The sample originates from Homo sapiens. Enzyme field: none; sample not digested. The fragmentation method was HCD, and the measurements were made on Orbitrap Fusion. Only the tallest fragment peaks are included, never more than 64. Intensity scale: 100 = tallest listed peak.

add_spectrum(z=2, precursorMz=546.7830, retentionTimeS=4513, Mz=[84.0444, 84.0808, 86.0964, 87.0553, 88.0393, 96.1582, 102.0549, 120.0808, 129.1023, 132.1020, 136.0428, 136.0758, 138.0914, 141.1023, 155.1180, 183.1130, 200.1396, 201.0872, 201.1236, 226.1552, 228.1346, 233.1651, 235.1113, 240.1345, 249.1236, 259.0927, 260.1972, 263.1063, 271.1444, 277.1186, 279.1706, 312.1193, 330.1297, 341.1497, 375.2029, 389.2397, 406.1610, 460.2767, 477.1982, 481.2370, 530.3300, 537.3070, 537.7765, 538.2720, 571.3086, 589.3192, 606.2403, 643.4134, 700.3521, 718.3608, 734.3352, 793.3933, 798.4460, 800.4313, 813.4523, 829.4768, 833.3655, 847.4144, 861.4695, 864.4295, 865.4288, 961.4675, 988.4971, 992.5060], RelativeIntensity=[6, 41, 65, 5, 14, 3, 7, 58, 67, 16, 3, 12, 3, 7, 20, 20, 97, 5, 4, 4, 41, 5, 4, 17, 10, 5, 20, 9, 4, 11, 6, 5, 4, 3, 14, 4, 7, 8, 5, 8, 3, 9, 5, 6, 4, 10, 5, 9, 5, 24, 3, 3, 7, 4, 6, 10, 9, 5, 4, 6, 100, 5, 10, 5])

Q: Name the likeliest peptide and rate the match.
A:
  NLFEEAEKL (0.99)

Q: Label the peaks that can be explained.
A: y7 (865.4288) | a2 (200.1396) | immonium L/I (86.0964) | immonium F (120.0808) | immonium K-17 (84.0808) | b2 (228.1346) | y6 (718.3608) | y2 (260.1972) | y1 (132.1020) | b3 (375.2029) | internal FE (277.1186) | y5 (589.3192) | internal FE-28 (249.1236) | b7 (833.3655) | b8^2+ (481.2370) | y4 (460.2767) | immonium E (102.0549) | internal FEE (406.1610) | precursor-17^2+ (538.2720) | immonium E-18 (84.0444) | b8 (961.4675) | internal EA (201.0872) | y6-18 (700.3521) | precursor-18^2+ (537.7765) | y7-18 (847.4144) | internal EE (259.0927) | internal FEEA (477.1982) | internal EEA-18 (312.1193) | a1 (87.0553) | y3 (389.2397) | internal EEA (330.1297) | y5-18 (571.3086)